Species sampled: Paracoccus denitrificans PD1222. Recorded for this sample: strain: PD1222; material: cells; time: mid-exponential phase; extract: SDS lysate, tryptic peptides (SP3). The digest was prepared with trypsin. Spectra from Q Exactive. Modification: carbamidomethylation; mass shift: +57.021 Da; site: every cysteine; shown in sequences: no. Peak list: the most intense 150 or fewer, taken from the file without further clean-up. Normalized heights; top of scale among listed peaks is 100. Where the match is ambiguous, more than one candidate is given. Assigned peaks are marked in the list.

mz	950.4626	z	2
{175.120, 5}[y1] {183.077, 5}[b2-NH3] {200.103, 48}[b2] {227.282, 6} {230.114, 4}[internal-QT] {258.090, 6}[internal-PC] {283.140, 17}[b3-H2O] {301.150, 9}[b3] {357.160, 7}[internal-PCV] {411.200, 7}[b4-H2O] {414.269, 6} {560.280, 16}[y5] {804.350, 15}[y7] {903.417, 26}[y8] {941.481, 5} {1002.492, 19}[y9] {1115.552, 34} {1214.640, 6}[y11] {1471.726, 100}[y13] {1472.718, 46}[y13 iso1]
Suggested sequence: AQTQPCVLVVEDEGAQR (prob. 99%)
Chemical formula: C78H130N24O29S; Monoisotopic mass: 1898.9156 Da; Precursor error: -2.6 ppm; Explained intensity: 87%; Bond coverage: 9 of 16; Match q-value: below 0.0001; Protein's organism: Paracoccus denitrificans; Neutral mass: 1898.911 Da; Residues the ladder does not order: A1-Q2, P5-C6, V7-L8, E11-D12, E13-Q16